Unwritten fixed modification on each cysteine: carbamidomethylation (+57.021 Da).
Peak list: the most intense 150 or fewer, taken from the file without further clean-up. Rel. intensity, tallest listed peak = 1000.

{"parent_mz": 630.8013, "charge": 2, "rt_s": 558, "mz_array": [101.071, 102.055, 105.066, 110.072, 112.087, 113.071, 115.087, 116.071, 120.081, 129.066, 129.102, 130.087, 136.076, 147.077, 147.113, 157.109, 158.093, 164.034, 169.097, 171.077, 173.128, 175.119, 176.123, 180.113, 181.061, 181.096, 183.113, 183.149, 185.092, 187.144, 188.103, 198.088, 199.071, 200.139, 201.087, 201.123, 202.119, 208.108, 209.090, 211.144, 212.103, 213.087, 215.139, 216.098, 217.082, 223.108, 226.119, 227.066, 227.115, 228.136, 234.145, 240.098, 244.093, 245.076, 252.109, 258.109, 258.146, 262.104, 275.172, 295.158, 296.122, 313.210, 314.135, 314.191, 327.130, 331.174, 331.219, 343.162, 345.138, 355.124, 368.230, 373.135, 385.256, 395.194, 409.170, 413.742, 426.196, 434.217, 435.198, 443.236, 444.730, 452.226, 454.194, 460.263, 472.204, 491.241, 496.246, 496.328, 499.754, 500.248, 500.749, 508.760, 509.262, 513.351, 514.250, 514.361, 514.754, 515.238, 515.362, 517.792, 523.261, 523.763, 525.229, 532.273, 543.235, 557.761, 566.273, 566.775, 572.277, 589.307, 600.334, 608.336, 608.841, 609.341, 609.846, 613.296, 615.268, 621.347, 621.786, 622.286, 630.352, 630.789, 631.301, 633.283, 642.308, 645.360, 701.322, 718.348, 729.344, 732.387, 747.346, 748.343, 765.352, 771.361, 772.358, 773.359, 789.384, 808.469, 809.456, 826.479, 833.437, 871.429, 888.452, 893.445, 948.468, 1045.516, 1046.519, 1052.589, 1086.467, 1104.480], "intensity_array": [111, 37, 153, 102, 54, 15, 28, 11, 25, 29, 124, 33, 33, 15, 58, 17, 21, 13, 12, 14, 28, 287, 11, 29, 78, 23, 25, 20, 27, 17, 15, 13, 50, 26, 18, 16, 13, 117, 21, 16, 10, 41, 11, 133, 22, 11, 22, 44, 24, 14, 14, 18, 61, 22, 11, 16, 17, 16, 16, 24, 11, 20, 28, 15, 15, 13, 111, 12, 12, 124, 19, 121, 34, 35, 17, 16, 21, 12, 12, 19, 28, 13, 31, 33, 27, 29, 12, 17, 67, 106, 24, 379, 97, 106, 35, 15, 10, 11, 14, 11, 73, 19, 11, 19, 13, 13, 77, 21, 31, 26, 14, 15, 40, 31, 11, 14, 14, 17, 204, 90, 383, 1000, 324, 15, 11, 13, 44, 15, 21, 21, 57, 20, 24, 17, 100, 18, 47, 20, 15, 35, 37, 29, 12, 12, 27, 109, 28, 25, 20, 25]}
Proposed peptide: SQPDTSLQEQK, probability 90%
PTMs: none | Formula: C51H85N15O22 | Monoisotopic mass: 1259.5994 Da | Backbone bonds with an ion: 8 of 10 | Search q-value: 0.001 | Taxon: Saccharomyces cerevisiae | Precursor neutral mass: 1259.588 Da
Fragment ions:
  101.07 Imm-Q
  102.06 Imm-E
  129.10 y1-18
  130.09 y1-17
  147.11 y1
  188.10 a2
  198.09 b2-18
  199.07 b2-17
  216.10 b2
  258.15 y2-17
  275.17 y2
  296.12 b3-17
  523.26 y9^2
  523.76 y9^2+i
  532.27 y4
  645.36 y5
  729.34 b7
  732.39 y6
  833.44 y7
  948.47 y8
  1045.52 y9
  1046.52 y9+i

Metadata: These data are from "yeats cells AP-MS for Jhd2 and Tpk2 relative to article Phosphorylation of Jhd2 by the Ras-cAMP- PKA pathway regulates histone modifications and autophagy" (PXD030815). Organism(s): Saccharomyces cerevisiae. Experimental condition: material: affinity-purified protein complexes from cell lysate; medium: YPD rich medium; time: grown to OD600 1.0; extract: anti-FLAG or IgG bead affinity purification, on-bead trypsin digest. Enzymatic digestion was performed using trypsin. How were the spectra acquired? On Q Exactive HF, using HCD.